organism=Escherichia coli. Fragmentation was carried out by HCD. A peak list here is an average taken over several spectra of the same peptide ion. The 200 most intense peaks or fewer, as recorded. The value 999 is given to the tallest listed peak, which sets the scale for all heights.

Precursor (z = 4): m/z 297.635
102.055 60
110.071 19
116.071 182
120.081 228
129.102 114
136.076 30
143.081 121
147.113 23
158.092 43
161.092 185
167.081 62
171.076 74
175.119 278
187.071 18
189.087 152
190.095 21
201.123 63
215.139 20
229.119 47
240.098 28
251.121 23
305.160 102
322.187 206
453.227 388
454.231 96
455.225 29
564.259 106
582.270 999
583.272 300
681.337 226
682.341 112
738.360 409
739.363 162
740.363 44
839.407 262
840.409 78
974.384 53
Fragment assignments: 175.119: y1 +R, 322.187: y2 +F, 453.227: y3 +M, 582.270: y4 +E, 681.337: y5 +V, 738.360: y6 +G, 839.407: y7 +T, 189.087: b2 +ST, 158.092: y1-NH3, 305.160: y2-NH3, 564.259: y4-H2O, 171.076: b2-H2O, 161.092: a2, 201.123: int(VE-CO), 229.119: int(VE), 102.055: Imm-E, 120.081: Imm-F, 454.231: y3 iso1, 583.272: y4 iso1, 682.341: y5 iso1, 739.363: y6 iso1, 740.363: y6 iso2, 840.409: y7 iso1
Leading candidate: STC(cam)TGVEMFR [confident, 99%]
PTMs: carbamidomethylation on C3; Elemental formula: C48H78N14O17S2; Monoisotopic mass: 1186.5111 Da; Share of listed intensity explained: 86%; Order not shown by the fragments: S1-T2